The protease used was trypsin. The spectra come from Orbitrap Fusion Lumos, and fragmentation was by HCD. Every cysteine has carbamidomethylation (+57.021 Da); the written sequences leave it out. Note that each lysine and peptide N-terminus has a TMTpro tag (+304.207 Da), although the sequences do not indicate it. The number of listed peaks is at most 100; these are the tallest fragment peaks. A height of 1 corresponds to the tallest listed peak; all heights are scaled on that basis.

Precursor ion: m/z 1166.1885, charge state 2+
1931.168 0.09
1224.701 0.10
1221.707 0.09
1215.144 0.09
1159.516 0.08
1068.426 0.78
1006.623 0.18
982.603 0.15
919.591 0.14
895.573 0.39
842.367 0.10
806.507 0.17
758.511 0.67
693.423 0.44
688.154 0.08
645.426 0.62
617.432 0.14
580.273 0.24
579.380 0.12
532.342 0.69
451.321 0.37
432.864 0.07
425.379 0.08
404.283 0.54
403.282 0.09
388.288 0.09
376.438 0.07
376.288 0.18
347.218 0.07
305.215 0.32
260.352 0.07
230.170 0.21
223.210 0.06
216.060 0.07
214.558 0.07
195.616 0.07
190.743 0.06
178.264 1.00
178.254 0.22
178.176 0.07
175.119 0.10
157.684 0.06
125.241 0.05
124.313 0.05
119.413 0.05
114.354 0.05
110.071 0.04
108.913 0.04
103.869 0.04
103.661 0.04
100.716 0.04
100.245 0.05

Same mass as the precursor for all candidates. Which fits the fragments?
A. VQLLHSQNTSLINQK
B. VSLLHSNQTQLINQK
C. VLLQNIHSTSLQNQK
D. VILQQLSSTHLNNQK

VQLLHSQNTSLINQK, labeled A. Matched b and y ions stand at 14 for A, 6 for B, 5 for C and 5 for D.

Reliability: 99%
Ions assigned: 110.071 imm(H); 305.215 cleaved tag; 376.288 a1; 404.283 b1; 451.321 y1; 532.342 b2; 579.380 y2; 617.432 a3; 645.426 b3; 693.423 y3; 758.511 b4; 806.507 y4; 895.573 b5; 919.591 y5; 982.603 b6; 1006.623 y6; 1221.707 y8; 1224.701 b8